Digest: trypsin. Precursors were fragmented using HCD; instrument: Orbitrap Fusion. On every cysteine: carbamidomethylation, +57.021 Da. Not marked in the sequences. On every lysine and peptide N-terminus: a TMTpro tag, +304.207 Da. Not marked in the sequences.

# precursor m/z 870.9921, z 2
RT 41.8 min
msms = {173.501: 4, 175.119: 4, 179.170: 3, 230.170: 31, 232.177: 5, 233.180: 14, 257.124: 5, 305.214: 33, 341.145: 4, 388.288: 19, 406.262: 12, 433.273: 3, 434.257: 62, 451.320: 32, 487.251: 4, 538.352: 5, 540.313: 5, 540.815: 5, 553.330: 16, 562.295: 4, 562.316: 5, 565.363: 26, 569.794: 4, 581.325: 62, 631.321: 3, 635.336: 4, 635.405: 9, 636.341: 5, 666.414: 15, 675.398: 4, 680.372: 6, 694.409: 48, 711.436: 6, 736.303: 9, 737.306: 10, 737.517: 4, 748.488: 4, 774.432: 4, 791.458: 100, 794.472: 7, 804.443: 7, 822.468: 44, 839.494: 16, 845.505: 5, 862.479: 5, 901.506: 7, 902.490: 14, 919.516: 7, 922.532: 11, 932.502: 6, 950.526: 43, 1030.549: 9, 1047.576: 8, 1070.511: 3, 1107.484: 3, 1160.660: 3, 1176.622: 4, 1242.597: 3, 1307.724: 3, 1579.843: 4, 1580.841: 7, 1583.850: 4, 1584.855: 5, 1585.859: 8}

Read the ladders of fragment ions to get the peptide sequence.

The uncharged mass of the precursor at m/z 870.9921 (2+) is 1739.970 Da.

Here is the y series, read from the C-terminus and starting from water plus a proton (19.018):
y1 451.320: +432.302 = K(+304.21)
y2 565.363: +114.043 = N
y4 791.458: +226.095 = a mass that would fit E + P
y5 919.516: +128.058 = Q
y7 1160.660: +241.144 = a mass that would fit L/I + Q
y8 1307.724: +147.064 = F
Going from the last y ion to the whole peptide (MH+): 433.25 = E with the terminal +304.21

The b ions, taken from the N-terminus, build up from a proton (1.007):
b1 434.257: +433.250 = E with the terminal +304.21
b2 581.325: +147.068 = F
b3 694.409: +113.084 = L/I
b4 822.468: +128.059 = Q
b5 950.526: +128.058 = Q
b6 1047.576: +97.050 = P
b7 1176.622: +129.046 = E
Subtracting water and the last b ion from MH+: 546.34 = a mass that would fit K(+304.21) + N

The spectrum matches EFIQQPENK, whose calculated mass is 1739.970 Da. The mass differences alone cannot distinguish L from I.

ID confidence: 99%
Ions assigned: y1 = 451.320, y2 = 565.363, y4 = 791.458, y5 = 919.516, y7 = 1160.660, y8 = 1307.724, b1 = 434.257, b2 = 581.325, b3 = 694.409, b4 = 822.468, b5 = 950.526, b6 = 1047.576, b7 = 1176.622, y4-NH3 = 774.432, y5-H2O = 901.506, y5-NH3 = 902.490, b6-NH3 = 1030.549, a1 = 406.262, a2 = 553.330, a3 = 666.414, a4 = 794.472, a5 = 922.532, p-NH3²⁺ = 862.479, internal-QQ = 257.124, internal-PEN = 341.145, intact tag = 305.214